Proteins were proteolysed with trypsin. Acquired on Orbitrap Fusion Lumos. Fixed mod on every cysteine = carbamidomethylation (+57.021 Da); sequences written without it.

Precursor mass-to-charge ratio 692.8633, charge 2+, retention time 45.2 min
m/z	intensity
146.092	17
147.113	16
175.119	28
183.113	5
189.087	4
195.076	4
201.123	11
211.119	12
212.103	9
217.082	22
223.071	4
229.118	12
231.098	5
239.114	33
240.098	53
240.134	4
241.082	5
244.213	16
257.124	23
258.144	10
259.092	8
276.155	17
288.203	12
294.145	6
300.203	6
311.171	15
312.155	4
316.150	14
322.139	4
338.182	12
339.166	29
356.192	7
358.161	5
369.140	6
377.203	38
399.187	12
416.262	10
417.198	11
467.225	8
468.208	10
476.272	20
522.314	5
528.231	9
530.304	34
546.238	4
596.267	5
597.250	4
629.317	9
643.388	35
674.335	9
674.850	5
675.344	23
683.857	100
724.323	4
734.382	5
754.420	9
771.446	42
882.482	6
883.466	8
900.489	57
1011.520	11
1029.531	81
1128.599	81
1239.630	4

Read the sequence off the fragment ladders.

For the precursor at m/z 692.8633 in charge state 2+, the neutral mass is 1383.712 Da.

Reading the y ions from the C-terminus, with water plus a proton (19.018) as the start:
y1 175.119: +156.101 = R
y2 288.203: +113.084 = L/I
y3 416.262: +128.059 = Q
y4 530.304: +114.042 = N
y5 643.388: +113.084 = L/I
y6 771.446: +128.058 = Q
y7 900.489: +129.043 = E
y8 1029.531: +129.042 = E
y9 1128.599: +99.068 = V
From the last y ion up to MH+: 256.12 = tentatively Q + Q

Beginning at a proton (1.007), read the b ions from the N-terminus:
b2 257.124: +256.117 = tentatively Q + Q
b3 356.192: +99.068 = V

These singly charged ions give only part of the sequence: [256.117 Da]VEEQLNQLR. Any L could be I.

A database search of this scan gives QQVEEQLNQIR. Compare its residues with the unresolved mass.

Gap 256.117 -> QQ (256.117)
Total: 1383.711 Da calculated, 1383.712 Da from the precursor.

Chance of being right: 99%
Assignments:
683.857: precursor-H2O(2+)
1029.531: y8
1128.599: y9
900.489: y7
240.098: b2-NH3
771.446: y6
643.388: y5
530.304: y4
239.114: b2-H2O
339.166: b3-NH3
175.119: y1
257.124: b2
229.118: internal VE
288.203: y2
338.182: b3-H2O
1011.520: y8-H2O
201.123: internal VE-CO
416.262: y3
468.208: b4-NH3
754.420: y6-NH3
467.225: b4-H2O
259.092: internal EE
883.466: y7-NH3
356.192: b3
882.482: y7-H2O
596.267: b5-H2O
241.082: internal EE-H2O
358.161: internal VEE
231.098: internal EE-CO
724.323: b6-H2O
597.250: b5-NH3
1239.630: y10-NH3